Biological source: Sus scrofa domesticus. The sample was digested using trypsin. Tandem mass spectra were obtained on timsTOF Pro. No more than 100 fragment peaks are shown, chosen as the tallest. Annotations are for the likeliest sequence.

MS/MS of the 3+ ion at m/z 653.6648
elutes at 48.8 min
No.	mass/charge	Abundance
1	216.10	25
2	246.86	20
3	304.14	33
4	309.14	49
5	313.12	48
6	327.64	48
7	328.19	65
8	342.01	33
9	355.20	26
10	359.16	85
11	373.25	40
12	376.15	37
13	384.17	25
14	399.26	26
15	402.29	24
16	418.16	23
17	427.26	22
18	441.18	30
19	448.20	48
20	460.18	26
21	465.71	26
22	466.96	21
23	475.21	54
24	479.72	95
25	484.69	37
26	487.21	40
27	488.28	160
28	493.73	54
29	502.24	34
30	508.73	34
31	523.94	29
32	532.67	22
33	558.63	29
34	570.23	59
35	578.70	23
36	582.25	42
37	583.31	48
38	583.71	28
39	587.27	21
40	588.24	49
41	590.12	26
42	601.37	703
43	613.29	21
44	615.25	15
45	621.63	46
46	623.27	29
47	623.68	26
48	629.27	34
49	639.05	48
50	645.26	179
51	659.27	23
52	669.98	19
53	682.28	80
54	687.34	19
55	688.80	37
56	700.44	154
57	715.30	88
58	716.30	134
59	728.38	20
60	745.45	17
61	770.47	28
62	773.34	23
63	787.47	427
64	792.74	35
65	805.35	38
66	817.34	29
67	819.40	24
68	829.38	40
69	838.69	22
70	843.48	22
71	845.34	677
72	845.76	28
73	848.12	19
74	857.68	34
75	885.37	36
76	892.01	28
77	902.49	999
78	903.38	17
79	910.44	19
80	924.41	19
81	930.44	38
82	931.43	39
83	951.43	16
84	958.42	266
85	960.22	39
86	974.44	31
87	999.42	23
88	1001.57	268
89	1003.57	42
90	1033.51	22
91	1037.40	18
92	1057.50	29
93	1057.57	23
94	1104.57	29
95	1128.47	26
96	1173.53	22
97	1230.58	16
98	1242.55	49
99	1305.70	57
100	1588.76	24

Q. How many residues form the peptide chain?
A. 18 amino acid residues.

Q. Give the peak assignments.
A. 373.25 [y(3) +VVR], 488.28 [y(4) +D], 601.37 [y(5) +L], 700.44 [y(6) +V], 787.47 [y(7) +S], 902.49 [y(8) +D], 1001.57 [y(9) +V], 588.24 [b(5)], 645.26 [b(6) +G], 716.30 [b(7) +A], 845.34 [b(8) +E], 958.42 [b(9) +L], 479.72 [b(9) 2+], 1057.50 [b(10) +V], 441.18 [b(4)-H2O], 570.23 [b(5)-H2O], 817.34 [a(8)], 930.44 [a(9)], 328.19 [LVD internal]

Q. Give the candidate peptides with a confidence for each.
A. GHYTEGAELVDSVLDVVR
Confidence: 0.99
Competing matches: -

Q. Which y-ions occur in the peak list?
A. y3, y4, y5, y6, y7, y8 and y9.

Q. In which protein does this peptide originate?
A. Tubulin beta chain (TUBB, Q767L7), residues 104 to 121 (not unique: other genes encoding it, 89).